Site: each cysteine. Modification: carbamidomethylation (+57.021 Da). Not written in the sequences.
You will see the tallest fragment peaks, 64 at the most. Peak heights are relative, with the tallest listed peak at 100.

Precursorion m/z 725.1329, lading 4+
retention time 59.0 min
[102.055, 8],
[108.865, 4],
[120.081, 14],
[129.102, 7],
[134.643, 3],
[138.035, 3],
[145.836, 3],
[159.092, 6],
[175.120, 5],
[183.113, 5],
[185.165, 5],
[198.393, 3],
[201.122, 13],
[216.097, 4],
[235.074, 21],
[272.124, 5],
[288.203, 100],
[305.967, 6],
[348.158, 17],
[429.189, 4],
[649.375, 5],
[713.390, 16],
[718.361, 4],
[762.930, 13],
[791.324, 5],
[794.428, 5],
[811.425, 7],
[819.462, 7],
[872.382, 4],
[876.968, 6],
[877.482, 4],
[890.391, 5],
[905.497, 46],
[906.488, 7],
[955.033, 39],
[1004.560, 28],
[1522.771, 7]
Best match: M[Oxidation]SINAEEVVVGDLVEVKGGDRIPADLR [strong]
Mods: oxidation on M1; Precursor mass error: +2.1 ppm; Explained intensity: 77%; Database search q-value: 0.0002; Protein match: Sodium/potassium-transporting ATPase subunit alpha-1 (ATP1A1, P05023); Position in protein: 178-204; Organism: Homo sapiens; Precursor neutral mass: 2896.502 Da; Order not shown by the fragments: M1-S2, N4-E7, E15-D25
What each peak is:
[102.055, 8] (imm E),
[108.865, 4] (unassigned),
[120.081, 14] (unassigned),
[129.102, 7] (unassigned),
[134.643, 3] (unassigned),
[138.035, 3] (unassigned),
[145.836, 3] (unassigned),
[159.092, 6] (unassigned),
[175.120, 5] (y1+),
[183.113, 5] (internal SI-H2O),
[185.165, 5] (unassigned),
[198.393, 3] (unassigned),
[201.122, 13] (internal SI),
[216.097, 4] (unassigned),
[235.074, 21] (b2+),
[272.124, 5] (internal VGD),
[288.203, 100] (y2+),
[305.967, 6] (unassigned),
[348.158, 17] (b3+),
[429.189, 4] (unassigned),
[649.375, 5] (unassigned),
[713.390, 16] (y13++),
[718.361, 4] (unassigned),
[762.930, 13] (y14++),
[791.324, 5] (b7+),
[794.428, 5] (unassigned),
[811.425, 7] (unassigned),
[819.462, 7] (y15++),
[872.382, 4] (b8-H2O+),
[876.968, 6] (y16++),
[877.482, 4] (unassigned),
[890.391, 5] (b8+),
[905.497, 46] (y17++),
[906.488, 7] (unassigned),
[955.033, 39] (y18++),
[1004.560, 28] (y19++),
[1522.771, 7] (unassigned)

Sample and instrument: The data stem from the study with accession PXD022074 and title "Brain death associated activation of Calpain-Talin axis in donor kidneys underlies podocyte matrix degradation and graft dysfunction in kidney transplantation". The material is from Homo sapiens. Sample details: run type: fraction series; material: kidney cortex biopsy, pooled; fraction: gel slice 08. The enzyme used for digestion was trypsin. Analysis was carried out on Q Exactive HF.